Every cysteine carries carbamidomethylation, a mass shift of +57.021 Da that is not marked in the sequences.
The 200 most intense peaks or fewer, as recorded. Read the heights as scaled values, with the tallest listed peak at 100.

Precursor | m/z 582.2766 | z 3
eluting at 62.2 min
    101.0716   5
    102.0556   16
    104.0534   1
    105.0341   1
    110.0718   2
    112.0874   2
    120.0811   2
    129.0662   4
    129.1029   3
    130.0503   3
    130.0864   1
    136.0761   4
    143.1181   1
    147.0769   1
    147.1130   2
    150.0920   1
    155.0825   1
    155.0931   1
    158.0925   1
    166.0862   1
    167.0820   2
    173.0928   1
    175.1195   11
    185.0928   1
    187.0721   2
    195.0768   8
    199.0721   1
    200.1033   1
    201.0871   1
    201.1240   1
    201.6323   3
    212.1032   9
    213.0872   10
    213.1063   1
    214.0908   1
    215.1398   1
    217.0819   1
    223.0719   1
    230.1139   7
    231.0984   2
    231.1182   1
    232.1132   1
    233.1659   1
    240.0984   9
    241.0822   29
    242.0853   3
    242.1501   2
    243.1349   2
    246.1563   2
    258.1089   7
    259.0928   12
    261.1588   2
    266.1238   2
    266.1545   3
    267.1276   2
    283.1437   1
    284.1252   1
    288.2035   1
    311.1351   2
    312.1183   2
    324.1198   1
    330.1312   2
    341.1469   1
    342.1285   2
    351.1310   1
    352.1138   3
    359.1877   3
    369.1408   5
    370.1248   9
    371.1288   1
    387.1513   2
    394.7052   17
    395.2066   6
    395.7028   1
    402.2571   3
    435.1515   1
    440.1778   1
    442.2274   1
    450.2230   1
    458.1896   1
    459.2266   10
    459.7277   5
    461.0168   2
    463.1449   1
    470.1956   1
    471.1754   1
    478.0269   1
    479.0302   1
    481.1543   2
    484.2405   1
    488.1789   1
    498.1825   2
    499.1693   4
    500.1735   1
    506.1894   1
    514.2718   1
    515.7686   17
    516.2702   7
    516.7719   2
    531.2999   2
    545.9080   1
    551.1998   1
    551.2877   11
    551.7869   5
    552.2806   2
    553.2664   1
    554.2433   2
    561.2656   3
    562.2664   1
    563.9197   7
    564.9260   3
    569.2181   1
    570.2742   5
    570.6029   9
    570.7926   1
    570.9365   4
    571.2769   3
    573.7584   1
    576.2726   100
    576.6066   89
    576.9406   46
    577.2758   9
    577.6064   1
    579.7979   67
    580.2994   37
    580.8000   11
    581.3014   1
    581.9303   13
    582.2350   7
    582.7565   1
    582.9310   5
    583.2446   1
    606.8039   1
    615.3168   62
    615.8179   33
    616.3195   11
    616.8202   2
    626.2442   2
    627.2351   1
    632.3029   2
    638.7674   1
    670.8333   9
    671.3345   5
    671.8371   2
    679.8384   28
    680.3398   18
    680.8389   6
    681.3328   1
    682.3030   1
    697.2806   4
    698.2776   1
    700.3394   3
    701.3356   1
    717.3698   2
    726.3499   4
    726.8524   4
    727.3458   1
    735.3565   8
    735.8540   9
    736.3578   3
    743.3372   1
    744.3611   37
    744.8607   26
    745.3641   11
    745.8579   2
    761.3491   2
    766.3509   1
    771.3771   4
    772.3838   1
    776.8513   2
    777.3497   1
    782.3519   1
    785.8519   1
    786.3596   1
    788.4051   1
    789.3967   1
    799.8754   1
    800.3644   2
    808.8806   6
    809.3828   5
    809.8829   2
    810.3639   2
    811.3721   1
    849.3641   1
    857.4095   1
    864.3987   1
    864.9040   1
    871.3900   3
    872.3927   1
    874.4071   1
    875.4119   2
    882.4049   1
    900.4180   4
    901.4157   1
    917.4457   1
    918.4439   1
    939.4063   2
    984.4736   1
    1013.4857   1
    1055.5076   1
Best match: QEEEAGALEAGEEARR (prob. 99%)
Modifications: none
Formula: C69H113N23O30
Theoretical neutral mass: 1743.8024 Da
Protein's organism: Homo sapiens
Observed mass: 1743.808 Da
Order not fixed by the main ion series: G11-E12, A14-R15
Peak identities: 101.07 a1, 102.06 immonium E, 112.09 immonium R-17, 129.07 internal AG, 158.09 y1-17, 173.09 internal EA-28, 175.12 y1, 187.07 internal GE, 200.10 internal AGA, 201.09 internal EA, 201.63 y3^2, 215.14 internal LE-28, 230.11 a2, 231.10 internal EE-28, 231.12 a2 13C, 240.10 b2-18, 241.08 b2-17, 242.09 b2-17 13C, 242.15 internal GAL, 243.13 internal LE, 258.11 b2, 259.09 internal EE, 266.15 y4^2, 312.12 internal EEA-18, 330.13 internal EEA, 359.19 y6^2, 369.14 b3-18, 370.12 b3-17, 371.13 b3-17 13C, 387.15 b3, 394.71 y7^2, 395.21 y7^2 13C, 402.26 y3, 450.22 y8-18^2, 459.23 y8^2, 459.73 y8^2 13C, 498.18 b4-18, 499.17 b4-17, 500.17 b4-17 13C, 514.27 y4-17, 515.77 y9^2, 516.27 y9^2 13C, 516.77 y9^2 13C2, 531.30 y4, 551.29 y10^2, 551.79 y10^2 13C, 569.22 b5-18, 570.79 y11-18^2, 576.27 prec-18^3, 576.61 prec-18^3 13C, 576.94 prec-18^3 13C2, 577.28 prec-18^3 13C3, 579.80 y11^2, 580.30 y11^2 13C, 580.80 y11^2 13C2, 581.30 y11^2 13C3, 606.80 y12-17^2, 615.32 y12^2, 615.82 y12^2 13C, 616.32 y12^2 13C2, 616.82 y12^2 13C3, 626.24 b6-18, 670.83 y13-18^2, 671.33 y13-18^2 13C, 671.84 y13-18^2 13C2, 679.84 y13^2, 680.34 y13^2 13C, 680.84 y13^2 13C2, 697.28 b7-18, 698.28 b7-18 13C, 700.34 y6-17, 717.37 y6, 735.36 y14-18^2, 735.85 y14-18^2 13C, 736.36 y14-18^2 13C2, 744.36 y14^2, 744.86 y14^2 13C, 745.36 y14^2 13C2, 771.38 y7-17, 772.38 y7-17 13C, 776.85 b15-18^2, 777.35 b15-18^2 13C, 785.85 b15^2, 786.36 b15^2 13C, 788.41 y7, 799.88 y15-18^2, 800.36 y15-17^2, 808.88 y15^2, 809.38 y15^2 13C, 809.88 y15^2 13C2, 810.36 b8-18, 811.37 b8-18 13C, 900.42 y8-17, 901.42 y8-17 13C, 917.45 y8, 939.41 b9-18

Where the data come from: Species sampled: Homo sapiens. Conditions of this sample: material: colorectal tissue, microdissected cells (FFPE); clinical group: adenoma. Proteolysis: trypsin. How were the ions fragmented? By HCD.